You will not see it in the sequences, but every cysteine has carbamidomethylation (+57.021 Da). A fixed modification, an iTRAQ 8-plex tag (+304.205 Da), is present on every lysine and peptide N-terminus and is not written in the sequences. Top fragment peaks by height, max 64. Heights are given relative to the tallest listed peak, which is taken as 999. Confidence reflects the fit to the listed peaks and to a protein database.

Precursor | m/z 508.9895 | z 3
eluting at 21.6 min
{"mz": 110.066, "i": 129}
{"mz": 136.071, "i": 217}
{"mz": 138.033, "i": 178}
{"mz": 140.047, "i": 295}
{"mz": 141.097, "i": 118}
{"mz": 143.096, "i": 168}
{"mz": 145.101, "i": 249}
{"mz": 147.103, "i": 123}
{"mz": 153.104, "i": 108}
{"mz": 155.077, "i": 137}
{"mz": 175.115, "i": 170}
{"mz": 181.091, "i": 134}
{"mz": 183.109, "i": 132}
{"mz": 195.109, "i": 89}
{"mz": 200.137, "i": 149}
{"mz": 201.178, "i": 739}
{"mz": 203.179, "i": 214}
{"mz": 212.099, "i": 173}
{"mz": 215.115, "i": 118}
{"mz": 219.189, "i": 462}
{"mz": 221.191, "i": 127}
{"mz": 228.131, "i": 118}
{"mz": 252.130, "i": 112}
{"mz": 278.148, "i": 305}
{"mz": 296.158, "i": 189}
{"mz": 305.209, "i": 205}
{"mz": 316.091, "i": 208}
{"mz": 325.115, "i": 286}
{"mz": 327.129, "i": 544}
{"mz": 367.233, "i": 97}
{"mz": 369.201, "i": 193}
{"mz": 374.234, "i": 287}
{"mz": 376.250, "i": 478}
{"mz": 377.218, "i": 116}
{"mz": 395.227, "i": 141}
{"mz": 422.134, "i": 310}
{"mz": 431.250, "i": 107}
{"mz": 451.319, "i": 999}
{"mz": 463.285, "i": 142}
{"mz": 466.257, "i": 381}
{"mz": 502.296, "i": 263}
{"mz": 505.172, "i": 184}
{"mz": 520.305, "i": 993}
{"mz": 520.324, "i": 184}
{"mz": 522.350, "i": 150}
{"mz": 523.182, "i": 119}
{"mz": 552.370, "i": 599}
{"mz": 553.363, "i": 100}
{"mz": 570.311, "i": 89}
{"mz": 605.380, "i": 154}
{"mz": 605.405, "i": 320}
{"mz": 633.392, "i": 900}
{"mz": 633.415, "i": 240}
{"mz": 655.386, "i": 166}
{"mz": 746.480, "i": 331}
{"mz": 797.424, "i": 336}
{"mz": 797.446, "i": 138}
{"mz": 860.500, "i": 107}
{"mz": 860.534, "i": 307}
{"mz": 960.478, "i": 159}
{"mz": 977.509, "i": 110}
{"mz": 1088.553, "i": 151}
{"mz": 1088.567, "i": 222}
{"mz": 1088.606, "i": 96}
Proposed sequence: ASGLLNITK [high, 99%]
Calculated monoisotopic mass: 1523.9497 Da | Error: -2.0 ppm | Share of listed intensity explained: 30% | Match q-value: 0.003
Assignments: 376.250: b1; 451.319: y1; 463.285: b2; 502.296: b3-H2O; 520.305: b3; 552.370: y2; 633.392: b4; 746.480: b5

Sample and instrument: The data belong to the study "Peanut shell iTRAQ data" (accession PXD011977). Organism of origin: Arachis hypogaea. Protein cleavage by trypsin. Instrument of acquisition: TripleTOF 5600.